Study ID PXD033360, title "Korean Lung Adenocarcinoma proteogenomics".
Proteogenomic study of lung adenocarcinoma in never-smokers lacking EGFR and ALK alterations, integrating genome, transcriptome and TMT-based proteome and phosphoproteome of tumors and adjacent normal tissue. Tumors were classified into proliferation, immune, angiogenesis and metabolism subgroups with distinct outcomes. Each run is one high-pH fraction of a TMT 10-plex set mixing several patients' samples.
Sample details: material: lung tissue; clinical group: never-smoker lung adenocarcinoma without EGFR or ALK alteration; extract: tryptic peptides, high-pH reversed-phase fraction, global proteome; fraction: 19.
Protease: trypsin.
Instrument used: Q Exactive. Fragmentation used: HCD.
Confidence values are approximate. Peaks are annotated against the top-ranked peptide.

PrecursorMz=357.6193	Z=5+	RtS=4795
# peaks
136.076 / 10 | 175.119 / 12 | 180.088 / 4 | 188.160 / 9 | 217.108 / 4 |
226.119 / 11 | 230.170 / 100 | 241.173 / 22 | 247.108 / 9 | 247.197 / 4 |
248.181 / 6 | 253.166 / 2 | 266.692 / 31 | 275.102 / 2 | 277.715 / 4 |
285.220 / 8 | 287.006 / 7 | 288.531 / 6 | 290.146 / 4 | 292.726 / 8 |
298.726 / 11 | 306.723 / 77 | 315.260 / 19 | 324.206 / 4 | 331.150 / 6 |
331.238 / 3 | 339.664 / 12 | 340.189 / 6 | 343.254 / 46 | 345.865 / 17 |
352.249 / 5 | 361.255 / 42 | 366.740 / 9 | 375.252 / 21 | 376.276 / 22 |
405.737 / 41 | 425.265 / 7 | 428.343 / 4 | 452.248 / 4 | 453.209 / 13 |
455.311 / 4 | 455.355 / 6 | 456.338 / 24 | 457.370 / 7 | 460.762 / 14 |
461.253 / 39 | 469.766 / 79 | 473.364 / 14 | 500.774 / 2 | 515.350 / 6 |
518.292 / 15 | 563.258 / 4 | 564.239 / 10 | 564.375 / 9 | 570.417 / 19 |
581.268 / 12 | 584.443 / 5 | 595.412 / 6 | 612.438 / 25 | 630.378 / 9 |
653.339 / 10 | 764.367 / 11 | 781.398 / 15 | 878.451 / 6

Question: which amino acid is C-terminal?
Residue: lysine (K).

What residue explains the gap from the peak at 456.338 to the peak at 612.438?
The difference is 156.100, which corresponds to arginine (R), residue mass 156.101.

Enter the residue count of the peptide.
Number of residues: 10.

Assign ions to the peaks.
376.28 = y(1) | 266.69 = y(2)(2+) | 324.21 = y(3)(2+) | 405.74 = y(4)(2+) | 469.77 = y(5)(2+) | 518.29 = y(6)(2+) | 345.87 = y(6)(3+) | 343.25 = b(1) | 456.34 = b(2) | 612.44 = b(3) | 306.72 = b(3)(2+) | 375.25 = b(4)(2+) | 515.35 = y(2)-17 | 630.38 = y(3)-17 | 460.76 = y(5)-18(2+) | 461.25 = y(5)-17(2+) | 595.41 = b(3)-17 | 366.74 = b(4)-17(2+) | 315.26 = a(1) | 428.34 = a(2) | 584.44 = a(3) | 226.12 = internal-PQ | 563.26 = internal-QYDR | 136.08 = imm(Y) | 230.17 = tag ion

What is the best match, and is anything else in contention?
(tmt)-IIRHPQYDRK(tmt) (prob. 99%)